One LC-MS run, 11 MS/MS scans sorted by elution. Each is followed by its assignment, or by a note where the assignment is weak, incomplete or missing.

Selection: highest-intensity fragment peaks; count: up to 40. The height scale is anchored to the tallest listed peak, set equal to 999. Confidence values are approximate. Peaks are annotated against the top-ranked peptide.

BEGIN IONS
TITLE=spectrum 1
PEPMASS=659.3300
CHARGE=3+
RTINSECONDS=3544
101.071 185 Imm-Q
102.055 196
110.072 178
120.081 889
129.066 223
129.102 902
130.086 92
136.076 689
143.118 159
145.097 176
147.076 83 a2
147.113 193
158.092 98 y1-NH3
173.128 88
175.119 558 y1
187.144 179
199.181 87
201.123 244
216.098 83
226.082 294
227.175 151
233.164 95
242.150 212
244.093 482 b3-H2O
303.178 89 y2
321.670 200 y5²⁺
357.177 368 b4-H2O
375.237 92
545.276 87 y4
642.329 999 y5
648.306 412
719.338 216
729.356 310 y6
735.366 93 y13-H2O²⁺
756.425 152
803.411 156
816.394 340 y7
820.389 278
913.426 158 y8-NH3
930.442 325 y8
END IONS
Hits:
1) SSSLIQLTSQNSSPNQQR with an M+1 precursor (very weak)
2) SSSLIQ(deam)LTSQNSSPNQQR (very weak)
3) SSSLIQLTSQ(deam)NSSPNQQR (very weak)
Species: Homo sapiens

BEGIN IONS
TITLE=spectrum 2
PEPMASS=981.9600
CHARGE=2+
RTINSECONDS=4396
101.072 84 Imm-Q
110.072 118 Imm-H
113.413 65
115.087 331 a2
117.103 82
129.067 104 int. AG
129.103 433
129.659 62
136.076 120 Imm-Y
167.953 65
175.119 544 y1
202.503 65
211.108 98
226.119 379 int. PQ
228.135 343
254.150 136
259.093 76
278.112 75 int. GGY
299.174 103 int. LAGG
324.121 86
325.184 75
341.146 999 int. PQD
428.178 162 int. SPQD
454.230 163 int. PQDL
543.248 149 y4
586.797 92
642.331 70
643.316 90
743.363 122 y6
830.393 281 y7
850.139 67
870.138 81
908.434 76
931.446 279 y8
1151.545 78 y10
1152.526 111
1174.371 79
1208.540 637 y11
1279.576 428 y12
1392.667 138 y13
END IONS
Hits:
1) AASPQDLAGGYTSSLAC(cam)HR with an M+1 precursor (strong)
Theoretical neutral mass: 1960.9061 Da; Share of listed intensity explained: 70%; Species: Homo sapiens; Order not shown by the fragments: A1-D6, G10-Y11, S14-L15, A16-H18

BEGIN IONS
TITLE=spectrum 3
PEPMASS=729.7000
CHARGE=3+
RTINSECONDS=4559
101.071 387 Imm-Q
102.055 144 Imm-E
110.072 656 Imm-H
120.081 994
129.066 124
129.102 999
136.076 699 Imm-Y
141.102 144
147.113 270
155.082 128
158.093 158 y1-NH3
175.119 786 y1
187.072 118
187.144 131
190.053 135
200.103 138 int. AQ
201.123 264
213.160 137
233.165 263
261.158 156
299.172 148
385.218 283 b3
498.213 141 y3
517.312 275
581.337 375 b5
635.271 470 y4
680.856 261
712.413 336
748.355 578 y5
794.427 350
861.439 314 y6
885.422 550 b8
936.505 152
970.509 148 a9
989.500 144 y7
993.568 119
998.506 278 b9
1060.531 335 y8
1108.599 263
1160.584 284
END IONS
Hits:
1) RVEPVC(cam)SGLQ(deam)AQILHC(cam)YR (weak)
2) RVEPVC(cam)SGLQAQILHC(cam)YR with an M+1 precursor (weak)
A deamidated peptide is hard to tell from a heavier isotope of the unmodified one.
Species: Homo sapiens

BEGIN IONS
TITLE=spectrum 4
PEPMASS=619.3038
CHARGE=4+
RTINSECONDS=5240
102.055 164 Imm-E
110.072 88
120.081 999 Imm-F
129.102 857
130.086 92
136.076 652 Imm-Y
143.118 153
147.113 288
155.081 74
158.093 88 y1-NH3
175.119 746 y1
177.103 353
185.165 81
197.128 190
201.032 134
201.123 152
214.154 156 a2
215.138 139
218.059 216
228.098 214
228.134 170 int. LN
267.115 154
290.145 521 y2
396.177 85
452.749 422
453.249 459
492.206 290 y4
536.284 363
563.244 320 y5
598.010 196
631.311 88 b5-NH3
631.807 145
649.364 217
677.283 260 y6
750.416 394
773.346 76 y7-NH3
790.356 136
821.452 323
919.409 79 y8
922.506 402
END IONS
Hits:
1) QLYKDKEFGSM(ox)VLELNASDDR (strong)
Theoretical neutral mass: 2473.1795 Da; Share of listed intensity explained: 42%; Species: Homo sapiens; Order not shown by the fragments: Q1-L13, E14-L15, S18-D19

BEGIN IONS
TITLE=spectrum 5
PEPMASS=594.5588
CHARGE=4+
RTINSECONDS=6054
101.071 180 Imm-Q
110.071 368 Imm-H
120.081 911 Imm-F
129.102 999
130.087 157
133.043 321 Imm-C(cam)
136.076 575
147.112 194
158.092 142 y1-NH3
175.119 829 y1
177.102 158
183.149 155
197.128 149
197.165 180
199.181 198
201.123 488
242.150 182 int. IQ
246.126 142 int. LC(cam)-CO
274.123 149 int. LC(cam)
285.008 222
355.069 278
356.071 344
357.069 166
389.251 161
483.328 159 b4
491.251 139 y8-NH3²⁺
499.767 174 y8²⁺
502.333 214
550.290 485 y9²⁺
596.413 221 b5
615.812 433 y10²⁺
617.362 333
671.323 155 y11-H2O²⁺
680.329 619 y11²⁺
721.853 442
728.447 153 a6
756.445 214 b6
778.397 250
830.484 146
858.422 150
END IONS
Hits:
1) KIQLLC(cam)LM(ox)EMTFTRPANHR (strong)
Theoretical neutral mass: 2374.2072 Da; Share of listed intensity explained: 50%; Species: Homo sapiens; Order not shown by the fragments: K1-L4, L7-M8, F12-H18

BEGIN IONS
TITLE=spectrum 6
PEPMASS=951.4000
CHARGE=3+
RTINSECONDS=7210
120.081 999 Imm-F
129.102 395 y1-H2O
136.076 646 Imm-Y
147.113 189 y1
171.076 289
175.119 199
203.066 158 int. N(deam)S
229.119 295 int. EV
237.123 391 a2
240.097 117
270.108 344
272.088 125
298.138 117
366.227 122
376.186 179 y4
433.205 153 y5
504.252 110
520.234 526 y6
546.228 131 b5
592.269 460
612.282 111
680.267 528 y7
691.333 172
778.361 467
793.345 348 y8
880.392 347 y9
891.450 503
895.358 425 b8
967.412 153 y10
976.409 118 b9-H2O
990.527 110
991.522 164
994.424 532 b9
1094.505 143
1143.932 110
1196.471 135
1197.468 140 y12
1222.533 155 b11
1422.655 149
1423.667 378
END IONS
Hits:
1) TYSGHGYEVLDAAGSFDN(deam)SSLC(cam)SGGGDK (strong)
Theoretical neutral mass: 2851.1879 Da; Share of listed intensity explained: 61%; Species: Homo sapiens; Order not shown by the fragments: T1-H5, G6-E8, L10-D11, A12-F16, D17-N18, G25-D27

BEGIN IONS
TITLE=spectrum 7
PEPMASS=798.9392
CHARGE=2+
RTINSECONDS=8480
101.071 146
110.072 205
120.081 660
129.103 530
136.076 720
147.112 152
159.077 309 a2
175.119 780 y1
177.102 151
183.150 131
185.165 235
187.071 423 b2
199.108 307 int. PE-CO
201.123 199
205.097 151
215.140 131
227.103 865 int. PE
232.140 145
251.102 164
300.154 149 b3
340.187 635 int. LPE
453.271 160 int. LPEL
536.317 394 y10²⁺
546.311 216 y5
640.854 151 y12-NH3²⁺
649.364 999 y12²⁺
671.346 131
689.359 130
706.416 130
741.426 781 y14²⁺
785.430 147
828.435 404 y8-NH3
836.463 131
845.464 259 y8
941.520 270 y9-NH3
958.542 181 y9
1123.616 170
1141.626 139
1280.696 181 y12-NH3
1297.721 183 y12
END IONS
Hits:
1) DALPELLGLEAGSRR (very strong)
Theoretical neutral mass: 1595.8631 Da; Share of listed intensity explained: 62%; Species: Homo sapiens; Order not shown by the fragments: P4-E5, G8-E10, A11-R14

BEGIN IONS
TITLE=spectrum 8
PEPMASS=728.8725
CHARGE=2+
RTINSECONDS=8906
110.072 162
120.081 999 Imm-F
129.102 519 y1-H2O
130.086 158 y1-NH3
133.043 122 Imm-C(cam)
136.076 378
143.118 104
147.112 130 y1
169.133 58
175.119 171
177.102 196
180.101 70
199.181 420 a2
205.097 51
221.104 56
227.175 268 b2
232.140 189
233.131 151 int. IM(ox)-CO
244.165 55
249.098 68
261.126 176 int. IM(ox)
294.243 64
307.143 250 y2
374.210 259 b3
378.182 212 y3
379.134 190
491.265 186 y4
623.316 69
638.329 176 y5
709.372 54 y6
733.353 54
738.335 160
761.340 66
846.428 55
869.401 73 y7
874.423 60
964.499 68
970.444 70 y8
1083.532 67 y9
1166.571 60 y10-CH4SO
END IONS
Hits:
1) IIM(ox)LTC(cam)AFLAC(cam)K (very strong)
Theoretical neutral mass: 1455.7288 Da; Share of listed intensity explained: 65%; Species: Homo sapiens; Order not shown by the fragments: none

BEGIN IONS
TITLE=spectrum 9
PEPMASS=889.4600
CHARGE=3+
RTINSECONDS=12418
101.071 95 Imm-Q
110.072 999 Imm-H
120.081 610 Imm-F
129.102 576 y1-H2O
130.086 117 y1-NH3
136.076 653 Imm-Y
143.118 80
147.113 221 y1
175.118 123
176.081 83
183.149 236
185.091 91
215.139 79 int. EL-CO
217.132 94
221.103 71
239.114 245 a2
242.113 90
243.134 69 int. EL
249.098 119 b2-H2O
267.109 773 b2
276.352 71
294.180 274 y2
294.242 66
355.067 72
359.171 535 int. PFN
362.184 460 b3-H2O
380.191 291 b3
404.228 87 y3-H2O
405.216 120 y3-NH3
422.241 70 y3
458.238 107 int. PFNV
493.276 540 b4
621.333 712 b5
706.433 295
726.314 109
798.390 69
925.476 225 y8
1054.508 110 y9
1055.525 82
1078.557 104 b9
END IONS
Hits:
1) HELLQPFNVLYEKEGEFVAQFK with an M+1 precursor (strong)
Theoretical neutral mass: 2664.3588 Da; Share of listed intensity explained: 83%; Species: Homo sapiens; Order not shown by the fragments: H1-E2, P6-V9, L10-K13, G15-A19

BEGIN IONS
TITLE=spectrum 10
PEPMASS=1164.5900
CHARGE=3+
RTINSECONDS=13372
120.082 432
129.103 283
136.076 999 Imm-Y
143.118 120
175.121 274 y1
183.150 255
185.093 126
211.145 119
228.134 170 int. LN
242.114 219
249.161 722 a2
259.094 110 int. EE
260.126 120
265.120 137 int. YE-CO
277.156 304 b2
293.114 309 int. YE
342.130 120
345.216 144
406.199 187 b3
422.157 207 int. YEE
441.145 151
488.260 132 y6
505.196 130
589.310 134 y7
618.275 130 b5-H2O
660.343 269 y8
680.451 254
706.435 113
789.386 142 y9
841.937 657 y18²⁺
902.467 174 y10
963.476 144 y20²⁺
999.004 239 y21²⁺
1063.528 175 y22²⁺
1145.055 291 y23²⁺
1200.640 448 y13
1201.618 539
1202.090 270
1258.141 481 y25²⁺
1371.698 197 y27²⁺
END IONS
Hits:
1) IYEETLNILLYEAQDGRGPDNALLEATGGAAGR with an M+1 precursor (strong)
Theoretical neutral mass: 3489.7376 Da; Share of listed intensity explained: 67%; Species: Homo sapiens; Order not shown by the fragments: I1-Y2, E4-L6, N7-I8, Q14-D15, G16-D20, N21-L23, G28-G32

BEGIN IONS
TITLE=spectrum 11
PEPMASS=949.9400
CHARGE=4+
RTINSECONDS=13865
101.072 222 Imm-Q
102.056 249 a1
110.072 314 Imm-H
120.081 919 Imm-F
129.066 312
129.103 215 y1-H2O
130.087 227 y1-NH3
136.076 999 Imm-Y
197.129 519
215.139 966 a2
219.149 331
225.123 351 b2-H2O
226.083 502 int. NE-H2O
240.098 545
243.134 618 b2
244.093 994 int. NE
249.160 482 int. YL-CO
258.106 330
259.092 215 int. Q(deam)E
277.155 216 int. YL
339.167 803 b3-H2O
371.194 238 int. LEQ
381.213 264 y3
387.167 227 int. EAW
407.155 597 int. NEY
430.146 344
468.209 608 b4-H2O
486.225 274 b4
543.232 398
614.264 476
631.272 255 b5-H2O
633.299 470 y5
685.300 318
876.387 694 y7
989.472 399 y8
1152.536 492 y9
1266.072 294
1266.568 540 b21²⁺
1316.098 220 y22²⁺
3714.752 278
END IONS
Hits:
1) ELNEYLEQFVGDQ(deam)EAWHELAELYINEHDYAK (weak)
2) ELNEYLEQFVGDQEAWHELAELYINEHDYAK with an M+1 precursor (very weak)
3) ELNEYLEQ(deam)FVGDQEAWHELAELYINEHDYAK (very weak)
Species: Homo sapiens

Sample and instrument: Sampled organism(s): Homo sapiens. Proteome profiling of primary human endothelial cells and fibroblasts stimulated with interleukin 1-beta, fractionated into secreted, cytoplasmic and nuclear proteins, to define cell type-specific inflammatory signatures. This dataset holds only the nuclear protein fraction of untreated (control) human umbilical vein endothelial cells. Sample conditions: strain: primary human umbilical vein endothelial cells (HUVEC); material: cells; extract: nuclear protein fraction; treatment: untreated control; method: Q Exactive, data-dependent label-free. The proteins were cleaved with trypsin. Fragmentation mode: HCD.